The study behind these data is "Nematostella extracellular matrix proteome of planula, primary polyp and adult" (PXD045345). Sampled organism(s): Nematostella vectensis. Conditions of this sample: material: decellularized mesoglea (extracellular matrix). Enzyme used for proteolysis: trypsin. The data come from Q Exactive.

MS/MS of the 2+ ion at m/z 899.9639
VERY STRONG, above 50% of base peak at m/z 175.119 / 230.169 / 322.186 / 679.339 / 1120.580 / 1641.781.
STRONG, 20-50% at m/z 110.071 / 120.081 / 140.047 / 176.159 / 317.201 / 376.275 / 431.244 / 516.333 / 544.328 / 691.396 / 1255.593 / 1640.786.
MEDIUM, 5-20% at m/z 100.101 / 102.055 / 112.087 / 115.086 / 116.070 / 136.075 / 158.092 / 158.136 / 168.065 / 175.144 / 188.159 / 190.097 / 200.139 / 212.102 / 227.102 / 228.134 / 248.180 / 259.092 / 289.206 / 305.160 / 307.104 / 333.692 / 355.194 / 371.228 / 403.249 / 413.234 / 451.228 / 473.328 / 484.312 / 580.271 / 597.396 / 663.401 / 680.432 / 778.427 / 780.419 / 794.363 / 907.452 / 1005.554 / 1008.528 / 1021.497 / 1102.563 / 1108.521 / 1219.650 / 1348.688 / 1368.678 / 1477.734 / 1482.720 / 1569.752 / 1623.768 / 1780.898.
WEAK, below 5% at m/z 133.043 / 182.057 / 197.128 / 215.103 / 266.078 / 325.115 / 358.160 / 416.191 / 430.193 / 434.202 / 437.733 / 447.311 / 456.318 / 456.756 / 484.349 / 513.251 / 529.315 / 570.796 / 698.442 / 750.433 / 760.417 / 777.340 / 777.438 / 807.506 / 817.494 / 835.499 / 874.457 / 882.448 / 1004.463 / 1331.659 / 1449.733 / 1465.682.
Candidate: (+229.16)-SNIFSNLDVEEFR (0.99)
PTMs: a TMT 6/10/11-plex tag on the N-terminus
Molecular formula: C77[13C]4H124N19[15N]O26
Mass error: +1.8 ppm
Bond coverage: 12 of 12
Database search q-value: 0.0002
Source protein: Phosphodiesterase (NEMVEDRAFT_v1g134535, A7SVX8)
Position in protein: 668-680
Taxon: Nematostella vectensis
Peak assignments:
- 230.169: tag ion
- 322.186: y2
- 679.339: y5
- 175.119: y1
- 1120.580: b8
- 431.244: b2
- 120.081: imm. F
- 544.328: b3
- 516.333: a3
- 1255.593: y10
- 317.201: b1
- 691.396: b4
- 1108.521: y9
- 451.228: y3
- 158.092: y1-NH3
- 778.427: b5
- 305.160: y2-NH3
- 1005.554: b7
- 1482.720: y12
- 1477.734: b11
- 1368.678: y11
- 289.206: a1
- 403.249: a2
- 1219.650: b9
- 1021.497: y8
- 1348.688: b10
- 663.401: a4
- 112.087: imm. R-NH3
- 102.055: imm. E
- 794.363: y6
- 200.139: int NI-CO
- 228.134: int NI
- 907.452: y7
- 259.092: int EE
- 1102.563: b8-H2O
- 580.271: y4
- 413.234: b2-H2O
- 750.433: a5
- 874.457: b6-H2O
- 430.193: int SNLD
- 777.340: y6-NH3
- 1004.463: y8-NH3
- 215.103: int DV
- 760.417: b5-H2O
- 358.160: int VEE
- 1331.659: b10-NH3
- 1449.733: a11
- 1465.682: y12-NH3
- 434.202: y3-NH3